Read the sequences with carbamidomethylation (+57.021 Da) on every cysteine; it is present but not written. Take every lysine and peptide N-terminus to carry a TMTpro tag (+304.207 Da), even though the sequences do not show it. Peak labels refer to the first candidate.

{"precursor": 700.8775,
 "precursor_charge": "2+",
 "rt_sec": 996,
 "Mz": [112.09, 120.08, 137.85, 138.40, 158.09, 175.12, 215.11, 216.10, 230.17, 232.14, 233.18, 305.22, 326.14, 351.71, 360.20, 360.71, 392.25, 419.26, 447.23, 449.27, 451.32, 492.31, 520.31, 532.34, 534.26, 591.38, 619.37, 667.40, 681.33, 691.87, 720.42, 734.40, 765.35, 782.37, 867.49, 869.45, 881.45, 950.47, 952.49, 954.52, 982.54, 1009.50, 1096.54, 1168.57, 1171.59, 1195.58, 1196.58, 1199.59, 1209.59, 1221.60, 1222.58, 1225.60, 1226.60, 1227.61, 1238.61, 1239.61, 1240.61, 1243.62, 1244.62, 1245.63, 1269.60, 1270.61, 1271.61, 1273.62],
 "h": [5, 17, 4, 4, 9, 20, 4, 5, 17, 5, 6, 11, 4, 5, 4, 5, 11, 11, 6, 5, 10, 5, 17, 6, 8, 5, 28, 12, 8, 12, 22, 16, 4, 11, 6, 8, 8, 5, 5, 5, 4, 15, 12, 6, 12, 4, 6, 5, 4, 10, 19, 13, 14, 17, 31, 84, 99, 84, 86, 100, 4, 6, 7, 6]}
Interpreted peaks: 112.09 is immonium R-NH3, 120.08 is immonium F, 158.09 is y1-NH3, 175.12 is y1, 215.11 is y2-NH3, 232.14 is y2, 305.22 is intact tag, 360.20 is y3, 392.25 is b1, 447.23 is y4, 449.27 is b2, 492.31 is a3, 520.31 is b3, 534.26 is y5, 591.38 is a4, 619.37 is b4, 681.33 is y6, 691.87 is prec-H2O^2, 720.42 is b5, 765.35 is y7-NH3, 782.37 is y7, 867.49 is b6, 881.45 is y8, 952.49 is y9, 954.52 is b7, 1009.50 is y10, 1209.59 is b10-NH3
Likeliest peptide: SGAVTFSSQGR (99%)
Modified residues: only the fixed ones
Calculated monoisotopic mass: 1399.7380 Da
Matched intensity: 26%
Bond coverage: 10 of 10
Likely co-fragmented peptide: NLSDSEK [z=2] - 451.32 is y1, 532.34 is b2, 667.40 is y3, 734.40 is b4, 869.45 is y5, 982.54 is y6

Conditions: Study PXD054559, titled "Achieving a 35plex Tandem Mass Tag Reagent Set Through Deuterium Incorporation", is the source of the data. Organism of origin: Homo sapiens. Recorded for this sample: material: cells. enzyme=trypsin. Peptides were fragmented with HCD.